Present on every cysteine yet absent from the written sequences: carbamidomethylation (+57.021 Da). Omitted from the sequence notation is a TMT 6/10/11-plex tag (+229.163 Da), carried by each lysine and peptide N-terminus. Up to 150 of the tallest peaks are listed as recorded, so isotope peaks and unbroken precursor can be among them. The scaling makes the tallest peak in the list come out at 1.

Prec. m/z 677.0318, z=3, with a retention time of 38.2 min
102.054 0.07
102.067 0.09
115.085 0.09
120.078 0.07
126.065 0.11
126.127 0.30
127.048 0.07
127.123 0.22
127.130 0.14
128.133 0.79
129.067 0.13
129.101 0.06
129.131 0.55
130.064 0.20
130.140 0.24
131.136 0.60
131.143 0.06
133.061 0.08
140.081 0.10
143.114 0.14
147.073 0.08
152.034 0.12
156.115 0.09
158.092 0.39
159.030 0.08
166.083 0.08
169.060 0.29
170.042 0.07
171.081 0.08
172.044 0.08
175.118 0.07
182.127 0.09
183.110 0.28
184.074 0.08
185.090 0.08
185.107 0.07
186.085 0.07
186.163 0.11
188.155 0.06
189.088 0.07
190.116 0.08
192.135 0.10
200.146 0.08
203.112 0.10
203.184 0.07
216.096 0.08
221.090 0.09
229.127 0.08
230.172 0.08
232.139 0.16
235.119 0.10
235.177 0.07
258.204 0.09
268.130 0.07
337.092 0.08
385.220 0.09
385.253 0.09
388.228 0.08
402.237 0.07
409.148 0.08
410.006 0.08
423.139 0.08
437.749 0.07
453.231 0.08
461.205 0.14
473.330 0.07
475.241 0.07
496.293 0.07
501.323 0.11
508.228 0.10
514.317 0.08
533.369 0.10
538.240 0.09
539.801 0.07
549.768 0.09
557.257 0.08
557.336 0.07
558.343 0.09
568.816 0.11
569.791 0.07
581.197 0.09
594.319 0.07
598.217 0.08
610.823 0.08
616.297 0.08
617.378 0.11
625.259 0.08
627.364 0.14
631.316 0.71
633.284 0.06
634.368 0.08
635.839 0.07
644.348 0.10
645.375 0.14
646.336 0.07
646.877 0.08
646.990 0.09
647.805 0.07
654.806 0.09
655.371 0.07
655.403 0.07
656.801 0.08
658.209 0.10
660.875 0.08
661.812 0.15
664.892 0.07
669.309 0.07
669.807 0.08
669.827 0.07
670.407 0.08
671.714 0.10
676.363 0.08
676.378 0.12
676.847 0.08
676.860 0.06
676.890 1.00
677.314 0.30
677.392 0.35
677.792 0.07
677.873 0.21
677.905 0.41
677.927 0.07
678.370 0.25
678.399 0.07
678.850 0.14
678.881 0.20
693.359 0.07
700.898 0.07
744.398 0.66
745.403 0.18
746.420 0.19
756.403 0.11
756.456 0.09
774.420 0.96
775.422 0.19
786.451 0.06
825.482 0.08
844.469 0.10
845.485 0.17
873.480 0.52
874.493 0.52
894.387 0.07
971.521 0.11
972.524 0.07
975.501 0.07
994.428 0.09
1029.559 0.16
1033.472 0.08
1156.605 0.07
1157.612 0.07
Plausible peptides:
- SALGSEVQGQVLGLGGDGR | 99%
Mods: only the fixed ones
Molecular formula: C82[13C]4H146N25[15N]O30
Calculated mass: 2028.0803 Da
Precursor error: -3.3 ppm
Explained intensity: 40%
Bond coverage: 11 of 18
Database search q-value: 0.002
Precursor neutral mass: 2028.074 Da
Cleavage: one end was not made by the enzyme
Stretches of unproven order: S1-L3, Q8-G9, Q10-V11, G13-L14, G15-D17
Labelled peaks:
- 102.054: Imm-E
- 126.127: tag reporter
- 127.123: tag reporter
- 127.130: tag reporter
- 128.133: tag reporter
- 129.131: tag reporter
- 130.140: tag reporter
- 131.136: tag reporter
- 131.143: tag reporter
- 158.092: y1-NH3
- 175.118: y1
- 232.139: y2
- 461.205: y5
- 473.330: a3
- 501.323: b3
- 557.257: y6-NH3
- 558.343: b4
- 569.791: y12-H2O++
- 617.378: a5
- 627.364: b5-H2O
- 631.316: y7
- 645.375: b5
- 744.398: y8
- 745.403: y8 13C
- 746.420: a6
- 756.403: b6-H2O
- 774.420: b6
- 775.422: b6 13C
- 845.485: a7
- 873.480: b7
- 971.521: y10
- 972.524: y10 13C
- 1156.605: y12
- 1157.612: y12 13C

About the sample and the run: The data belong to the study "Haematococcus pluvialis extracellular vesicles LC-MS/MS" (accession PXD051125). Recorded for this sample: organism: Haematococcus pluvialis; material: extracellular vesicles from culture medium; treatment: high light (350 µmol/m2/s) and sodium acetate (45 mM) stress; extract: exosome protein extraction kit, tryptic peptides; method: TMT labelling, HPLC fractionation, LC-MS/MS. For digestion, trypsin was used.